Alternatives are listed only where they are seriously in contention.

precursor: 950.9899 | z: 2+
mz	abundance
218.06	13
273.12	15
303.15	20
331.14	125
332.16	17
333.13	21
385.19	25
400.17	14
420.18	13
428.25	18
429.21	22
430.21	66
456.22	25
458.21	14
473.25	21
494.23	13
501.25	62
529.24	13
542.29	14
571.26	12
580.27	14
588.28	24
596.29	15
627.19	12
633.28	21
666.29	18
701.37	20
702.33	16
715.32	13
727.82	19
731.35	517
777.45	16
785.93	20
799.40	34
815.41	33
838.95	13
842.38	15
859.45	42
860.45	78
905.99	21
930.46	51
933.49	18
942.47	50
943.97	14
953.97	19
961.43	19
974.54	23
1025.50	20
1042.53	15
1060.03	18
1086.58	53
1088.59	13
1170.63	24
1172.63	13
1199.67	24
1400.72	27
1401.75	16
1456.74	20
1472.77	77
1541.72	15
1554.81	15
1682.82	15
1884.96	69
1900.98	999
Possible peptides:
* C(cam)GLVASNLNLKPGEC(cam)LR, probability 0.99
Elemental formula: C79H137N25O25S2
Error: -0.3 ppm
Organism: Homo sapiens
Neutral mass: 1899.965 Da
Order not shown by the fragments: C1-G2, N9-L10, P12-R17
Explained peaks: 218.06 b2+ | 303.15 a3+ | 331.14 b3+ | 429.21 int(SNLN) | 430.21 b4+ | 473.25 a5+ | 501.25 b5+ | 588.28 b6+ | 702.33 b7+ | 731.35 y6+ | 785.93 y14++ | 815.41 b8+ | 859.45 y7+ | 942.47 prec-NH3++ | 1025.50 b10-NH3+ | 1042.53 b10+ | 1086.58 y9+ | 1170.63 b11+ | 1199.67 y10+ | 1400.72 y12+ | 1900.98 prec+

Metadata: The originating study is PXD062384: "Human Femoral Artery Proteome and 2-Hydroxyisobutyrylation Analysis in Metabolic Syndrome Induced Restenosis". The sample under study is from Homo sapiens. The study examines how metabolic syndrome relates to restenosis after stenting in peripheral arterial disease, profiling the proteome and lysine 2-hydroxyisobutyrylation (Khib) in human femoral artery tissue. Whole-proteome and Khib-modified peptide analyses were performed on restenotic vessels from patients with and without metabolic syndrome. The digestion used trypsin. What were the spectra measured on? timsTOF Pro. Fragment peaks have been charge-reduced to 1+ wherever their charge could be determined.